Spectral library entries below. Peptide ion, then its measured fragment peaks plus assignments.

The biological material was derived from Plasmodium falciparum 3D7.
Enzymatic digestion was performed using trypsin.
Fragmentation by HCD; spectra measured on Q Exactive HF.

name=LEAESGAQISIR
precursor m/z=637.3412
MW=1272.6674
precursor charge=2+
m/e        int        assignment
================================
101.071    8          Imm-Q
102.055    22         Imm-E
110.071    21
115.087    8
120.081    30
122.072    7
129.102    52
130.086    13
133.061    23
136.076    21
141.102    18
147.112    21
167.093    18
169.097    20
173.056    11
173.092    17
175.119    26         y1
178.061    18
185.091    8
186.123    7
195.088    65
197.128    8
199.180    13
201.087    19
201.123    9
210.025    100
212.041    12
215.139    78         a2
217.081    8
220.295    29
226.119    11
243.133    72         b2
244.132    8
249.159    8
260.196    11
261.156    11
268.013    9
277.154    8
279.098    8
285.039    21
295.140    15
308.172    15
314.169    16         b3
350.171    8
360.192    9
361.243    10
370.056    9
375.237    20         y3
378.201    12
441.130    8
453.129    9
469.125    11
481.123    28
488.321    16         y4
538.145    49
609.218    49
616.380    15         y5
687.409    8          y6
731.372    8
744.437    36         y7
831.467    74         y8
960.512    31         y9
1031.547   79         y10
1160.575   8          y11
Reliability: high, 99%

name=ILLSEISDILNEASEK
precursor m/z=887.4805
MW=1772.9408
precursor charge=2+
m/e        int        assignment
================================
129.103    9          y1-H2O
130.086    4          y1-NH3
136.076    15
147.113    8          y1
169.098    5
169.134    12
173.129    7          internal LS-CO
183.113    8          internal LS-H2O
189.087    5          internal SE-CO
197.129    8
199.072    4          internal SE-H2O
199.181    94         a2
201.124    17         internal LS
215.140    5
217.082    13         internal SE
227.176    100        b2
240.134    5
244.093    7          internal NE
258.145    4          y2-H2O
266.150    5
284.162    6
295.237    5
296.197    8          internal LLS-H2O
312.155    33         internal LSE-H2O
314.208    9          internal LLS
315.130    6          internal NEA
316.150    10         internal ISD
330.166    31         internal LSE
340.260    10         b3
363.189    18         y3
415.257    6
425.240    14
429.234    8          internal ISDI
434.226    23         y4
443.250    20         internal LLSE
445.191    5          internal EISD
511.314    5
514.210    6
528.337    5          a5
538.323    7          b5-H2O
545.257    5          y5-H2O
556.335    9          b5
563.266    15         y5
627.296    9
645.312    6
660.284    6          y6-NH3
672.316    6
677.310    35         y6
725.074    4
747.513    6
758.385    4
790.396    36         y7
869.456    5
903.478    21         y8
1018.504   17         y9
1087.521   5          y10-H2O
1105.540   57         y10
1218.621   27         y11
1329.634   4
1347.650   9
1417.678   5          y13-NH3
1434.695   31         y13
1547.792   16         y14
1548.764   8
Reliability: high, 99%